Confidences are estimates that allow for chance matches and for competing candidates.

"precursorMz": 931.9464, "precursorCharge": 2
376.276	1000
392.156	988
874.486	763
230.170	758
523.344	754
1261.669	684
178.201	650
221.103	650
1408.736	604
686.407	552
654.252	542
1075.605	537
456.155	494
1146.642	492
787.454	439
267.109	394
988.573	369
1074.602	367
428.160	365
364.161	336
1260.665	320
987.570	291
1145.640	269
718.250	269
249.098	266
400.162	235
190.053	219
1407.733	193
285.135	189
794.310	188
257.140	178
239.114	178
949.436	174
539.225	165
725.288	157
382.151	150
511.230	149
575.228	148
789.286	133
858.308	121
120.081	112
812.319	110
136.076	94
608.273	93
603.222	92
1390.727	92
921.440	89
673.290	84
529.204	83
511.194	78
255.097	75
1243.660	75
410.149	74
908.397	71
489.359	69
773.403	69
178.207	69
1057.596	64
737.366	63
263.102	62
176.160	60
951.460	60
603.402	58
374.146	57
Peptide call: (+42.01)-M(+15.99)EHFDASLSTYFK(+229.16) (confidence 99%)
Modifications: acetylation on the N-terminus, oxidation on M1 and a TMT 6/10/11-plex tag on K13
Monoisotopic mass: 1861.8759 Da
Matched intensity: 65%
Bonds covered: 11 of 12
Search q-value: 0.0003
Protein match: Very long chain fatty acid elongase 5 (Elovl5, Q8BHI7)
Location: 1-13
Neutral mass: 1861.878 Da
Fragment annotation:
120.081 imm. F
136.076 imm. Y
190.053 b1
230.170 tag ion
239.114 EH-CO internal
249.098 EH-H2O internal
255.097 b2-CH4SO
257.140 HF-CO internal
263.102 FD internal
267.109 EH internal
285.135 HF internal
376.276 y1
392.156 b3-CH4SO
400.162 HFD internal
428.160 a3
456.155 b3
523.344 y2
529.204 EHFD internal
539.225 b4-CH4SO
575.228 a4
603.222 b4
654.252 b5-CH4SO
686.407 y3
718.250 b5
725.288 b6-CH4SO
787.454 y4
789.286 b6
812.319 b7-CH4SO
858.308 b7-H2O
874.486 y5
987.570 y6
1074.602 y7
1145.640 y8
1260.665 y9
1407.733 y10

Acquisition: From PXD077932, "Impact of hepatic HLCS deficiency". Sample: Mus musculus. The sample was digested using trypsin. Recorded with HCD fragmentation (instrument: Orbitrap Fusion Lumos).